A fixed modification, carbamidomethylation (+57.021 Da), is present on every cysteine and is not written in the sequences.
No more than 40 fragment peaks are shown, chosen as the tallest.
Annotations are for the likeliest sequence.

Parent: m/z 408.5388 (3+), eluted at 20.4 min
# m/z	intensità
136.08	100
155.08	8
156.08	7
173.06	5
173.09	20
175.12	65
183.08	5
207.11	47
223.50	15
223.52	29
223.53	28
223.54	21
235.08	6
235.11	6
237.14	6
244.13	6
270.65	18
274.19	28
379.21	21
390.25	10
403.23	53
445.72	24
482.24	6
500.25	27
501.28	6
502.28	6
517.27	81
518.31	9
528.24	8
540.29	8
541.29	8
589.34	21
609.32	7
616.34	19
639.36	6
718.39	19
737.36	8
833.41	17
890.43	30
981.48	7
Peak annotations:
  136.08 Imm-Y
  173.06 internal GD
  175.12 y1
  207.11 a2
  235.11 b2
  390.25 y3
  445.72 y8++
  501.28 y4-NH3
  518.31 y4
  589.34 y5
  718.39 y6
  833.41 y7
  890.43 y8
Top hit: AYVGDEAQSKR [confident]
Modifications: none
Error: +0.3 ppm
Explained intensity: 44%
Bond coverage: 8 of 10
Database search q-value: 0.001
Measured neutral mass: 1222.595 Da
Peptide ends: one end was not made by the enzyme

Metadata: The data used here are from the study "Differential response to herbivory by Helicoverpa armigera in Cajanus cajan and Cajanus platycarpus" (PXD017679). The sample was obtained from Cajanus cajan. Leaf proteomes of pod borer susceptible Cajanus cajan and resistant wild relative Cajanus platycarpus are compared after Helicoverpa armigera herbivory. The design likely includes control and herbivore-fed leaves at time points such as 96 h. Experimental condition: material: leaf. Digestion enzyme: trypsin. These spectra were measured on Q Exactive HF.